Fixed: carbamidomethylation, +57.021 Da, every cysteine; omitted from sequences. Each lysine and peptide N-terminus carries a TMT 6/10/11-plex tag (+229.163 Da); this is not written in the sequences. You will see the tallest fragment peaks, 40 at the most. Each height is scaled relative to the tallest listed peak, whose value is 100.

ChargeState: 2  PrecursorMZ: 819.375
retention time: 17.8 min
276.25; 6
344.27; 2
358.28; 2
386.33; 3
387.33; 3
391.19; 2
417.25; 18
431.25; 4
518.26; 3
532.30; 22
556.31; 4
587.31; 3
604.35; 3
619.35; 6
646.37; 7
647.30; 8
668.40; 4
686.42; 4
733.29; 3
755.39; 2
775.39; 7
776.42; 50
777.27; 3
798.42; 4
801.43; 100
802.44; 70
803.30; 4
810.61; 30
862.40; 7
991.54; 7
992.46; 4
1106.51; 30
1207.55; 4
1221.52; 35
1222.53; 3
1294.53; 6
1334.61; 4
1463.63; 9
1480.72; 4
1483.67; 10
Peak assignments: 417.25 (y3 +IER), 532.30 (y4 +D), 647.30 (y5 +D), 776.42 (y6 +E), 1207.55 (y10), 604.35 (y10(2+)), 1294.53 (y11 +S), 344.27 (b1 +N), 431.25 (b2 +S), 518.26 (b3 +S), 646.37 (b4 +Q), 733.29 (b5 +S), 862.40 (b6 +E), 991.54 (b7 +E), 1106.51 (b8 +D), 1221.52 (b9 +D), 1334.61 (b10 +I), 1463.63 (b11 +E), 810.61 (parent-H2O(2+)), 777.27 (y6 iso1), 1222.53 (b9 iso1)
Possible sequences: {"NSSQSEEDDIER": "99%"}
Formula: C61[13C]4H105N18[15N]O30; Share of listed intensity explained: 52%; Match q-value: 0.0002; Source protein: BCL2/adenovirus E1B 19 kDa protein-interacting protein 3 (BNIP3, Q12983); Organism: Homo sapiens

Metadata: The sample was sourced from Homo sapiens. Conditions of this sample: fraction: 2. Enzyme: trypsin. MS/MS on Orbitrap Fusion Lumos, fragmentation by CID. Fragment m/z values are accurate only to about 0.5.